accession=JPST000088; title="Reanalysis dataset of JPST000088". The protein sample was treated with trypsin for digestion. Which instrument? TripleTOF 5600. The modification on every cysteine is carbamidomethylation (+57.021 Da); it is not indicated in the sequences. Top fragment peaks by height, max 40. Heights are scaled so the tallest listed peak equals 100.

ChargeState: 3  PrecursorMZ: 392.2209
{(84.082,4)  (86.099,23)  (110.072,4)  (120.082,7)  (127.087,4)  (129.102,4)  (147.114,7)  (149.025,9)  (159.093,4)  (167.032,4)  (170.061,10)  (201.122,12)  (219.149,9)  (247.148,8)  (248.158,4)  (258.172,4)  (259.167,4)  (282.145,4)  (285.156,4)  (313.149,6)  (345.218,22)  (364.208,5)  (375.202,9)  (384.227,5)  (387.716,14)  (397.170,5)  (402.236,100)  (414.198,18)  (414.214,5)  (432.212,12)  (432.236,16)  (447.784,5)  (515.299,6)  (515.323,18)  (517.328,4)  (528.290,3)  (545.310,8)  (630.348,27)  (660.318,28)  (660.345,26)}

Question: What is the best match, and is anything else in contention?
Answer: FVQGLDIGPTK
Certainty: 99%

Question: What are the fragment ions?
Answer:
402.24: y4
630.35: y6
660.35: b6
86.10: imm(L/I)
345.22: y3
414.20: internal QGLD
515.32: y5
375.20: b3
219.15: a2
247.15: b2
545.31: b5
120.08: imm(F)
147.11: y1
414.21: b4-H2O
384.23: y4-H2O
248.16: y2
84.08: imm(K-NH3)
129.10: y1-H2O
285.16: internal VQG
528.29: b5-NH3